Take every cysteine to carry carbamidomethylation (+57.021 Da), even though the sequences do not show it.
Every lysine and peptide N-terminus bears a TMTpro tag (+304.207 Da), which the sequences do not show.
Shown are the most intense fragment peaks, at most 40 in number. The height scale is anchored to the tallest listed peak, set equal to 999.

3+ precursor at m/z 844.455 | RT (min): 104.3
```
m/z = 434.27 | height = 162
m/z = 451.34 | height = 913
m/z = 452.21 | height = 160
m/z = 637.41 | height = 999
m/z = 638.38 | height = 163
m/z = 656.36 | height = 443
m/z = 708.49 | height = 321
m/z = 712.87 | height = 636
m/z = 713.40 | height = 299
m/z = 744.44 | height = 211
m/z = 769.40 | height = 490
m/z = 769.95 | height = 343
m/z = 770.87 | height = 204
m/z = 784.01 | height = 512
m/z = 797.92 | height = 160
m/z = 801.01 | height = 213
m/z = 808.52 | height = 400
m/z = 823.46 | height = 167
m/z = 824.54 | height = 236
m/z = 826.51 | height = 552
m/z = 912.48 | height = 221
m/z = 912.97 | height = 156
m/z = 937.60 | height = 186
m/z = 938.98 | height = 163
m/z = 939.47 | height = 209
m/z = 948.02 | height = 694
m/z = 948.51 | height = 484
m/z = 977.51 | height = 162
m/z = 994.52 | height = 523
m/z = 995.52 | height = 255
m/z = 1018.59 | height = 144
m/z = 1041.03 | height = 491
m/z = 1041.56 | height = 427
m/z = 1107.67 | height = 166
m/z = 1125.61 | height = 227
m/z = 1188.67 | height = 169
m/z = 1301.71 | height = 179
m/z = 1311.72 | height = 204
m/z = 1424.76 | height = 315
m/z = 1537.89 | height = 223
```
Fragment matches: 451.34 (y1) | 637.41 (y2) | 708.49 (y3) | 823.46 (y4) | 937.60 (y5) | 994.52 (y6) | 1107.67 (y7) | 1125.61 (b7) | 1311.72 (b8) | 656.36 (b8++) | 1424.76 (b9) | 712.87 (b9++) | 1537.89 (b10) | 769.40 (b10++) | 797.92 (b11++) | 912.48 (b13++) | 948.02 (b14++) | 1041.03 (b15++) | 434.27 (y1-NH3) | 977.51 (y6-NH3) | 938.98 (b14-H2O++) | 452.21 (y1 isotope) | 638.38 (y2 isotope) | 995.52 (y6 isotope)
Best match: LQTESFDWLLGNDAWK
Estimated confidence: 99%
Mods: only the fixed ones; Monoisotopic mass: 2530.3353 Da; Share of listed intensity explained: 64%; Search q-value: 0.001; Protein: DNA-directed RNA polymerase subunit beta (rpoB, A0A291QE99); Protein's organism: Streptomyces formicae; Neutral mass: 2530.343 Da; Peptide ends: one end was not made by the enzyme

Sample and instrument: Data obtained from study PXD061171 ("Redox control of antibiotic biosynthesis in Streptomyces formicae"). Organism(s): Streptomyces formicae. Recorded for this sample: material: whole-cell biomass; medium: SFM agar; time: 5 days growth. Digestion enzyme: trypsin. Mass spectrometer Orbitrap Eclipse, fragmentation CID. Fragment m/z values are accurate only to about 0.5.